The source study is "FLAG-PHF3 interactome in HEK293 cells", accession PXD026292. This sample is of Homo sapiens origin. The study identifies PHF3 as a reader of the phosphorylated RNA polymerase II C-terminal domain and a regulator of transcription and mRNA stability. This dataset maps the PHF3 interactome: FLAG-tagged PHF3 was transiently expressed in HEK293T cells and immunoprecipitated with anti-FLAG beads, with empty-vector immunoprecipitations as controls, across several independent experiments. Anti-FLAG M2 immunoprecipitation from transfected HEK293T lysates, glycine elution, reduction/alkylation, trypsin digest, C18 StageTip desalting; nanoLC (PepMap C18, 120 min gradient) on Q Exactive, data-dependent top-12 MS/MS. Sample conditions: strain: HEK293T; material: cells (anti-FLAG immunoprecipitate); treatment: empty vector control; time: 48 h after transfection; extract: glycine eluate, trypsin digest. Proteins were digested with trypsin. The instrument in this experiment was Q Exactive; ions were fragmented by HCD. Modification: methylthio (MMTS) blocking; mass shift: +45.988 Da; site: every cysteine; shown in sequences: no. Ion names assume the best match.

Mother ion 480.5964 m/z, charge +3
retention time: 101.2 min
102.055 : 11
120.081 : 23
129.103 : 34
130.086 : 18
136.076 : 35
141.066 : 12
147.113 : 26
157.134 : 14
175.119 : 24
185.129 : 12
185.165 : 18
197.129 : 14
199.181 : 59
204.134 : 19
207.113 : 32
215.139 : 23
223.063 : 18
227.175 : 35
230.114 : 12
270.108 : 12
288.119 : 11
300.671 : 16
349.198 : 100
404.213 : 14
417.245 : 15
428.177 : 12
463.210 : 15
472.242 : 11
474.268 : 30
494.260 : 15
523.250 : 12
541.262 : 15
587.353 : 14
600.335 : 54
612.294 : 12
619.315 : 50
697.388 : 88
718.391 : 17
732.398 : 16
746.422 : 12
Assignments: 147.113 -> y(1), 204.134 -> y(2), 404.213 -> y(4), 600.335 -> y(6), 300.671 -> y(6)++, 697.388 -> y(7), 349.198 -> y(7)++, 288.119 -> b(3), 472.242 -> b(5), 129.103 -> y(1)-H2O, 130.086 -> y(1)-NH3, 270.108 -> b(3)-H2O, 612.294 -> b(7)-H2O, 494.260 -> internal-PPVAE, 102.055 -> E immonium
Suggested sequence: ADTALASIPPVAEGK [high, 99%]
Mods: none | Theoretical neutral mass: 1438.7668 Da | Precursor mass error: +0.4 ppm | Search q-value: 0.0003 | Protein: OTU domain-containing protein 4 (OTUD4, Q01804) | Organism: Homo sapiens | Neutral mass: 1438.767 Da